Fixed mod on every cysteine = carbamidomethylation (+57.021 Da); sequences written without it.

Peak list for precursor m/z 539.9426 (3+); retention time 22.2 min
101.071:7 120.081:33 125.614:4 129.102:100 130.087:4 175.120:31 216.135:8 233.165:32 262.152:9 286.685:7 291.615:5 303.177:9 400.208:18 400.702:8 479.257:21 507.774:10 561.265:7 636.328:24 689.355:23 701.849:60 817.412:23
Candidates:
1. SKMQEQQADLQRR (confidence 0.90)
Molecular formula: C64H112N24O23S
Calculated monoisotopic mass: 1616.8053 Da
Error: +0.4 ppm
Bond coverage: 5 of 12
From protein: Dynactin subunit 1 (DCTN1, Q14203)
Location: 263-275
Observed mass: 1616.806 Da
Fragment annotation:
  175.120 y1
  286.685 y4(2+)
  507.774 y8(2+)
  636.328 y10(2+)
  701.849 y11(2+)
  216.135 b2
  101.071 immonium Q

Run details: The analysed material came from Homo sapiens. Experimental condition: run type: fraction series; material: kidney cortex biopsy, pooled; fraction: gel slice 06. Proteins were proteolysed with trypsin. The instrument used was Q Exactive HF.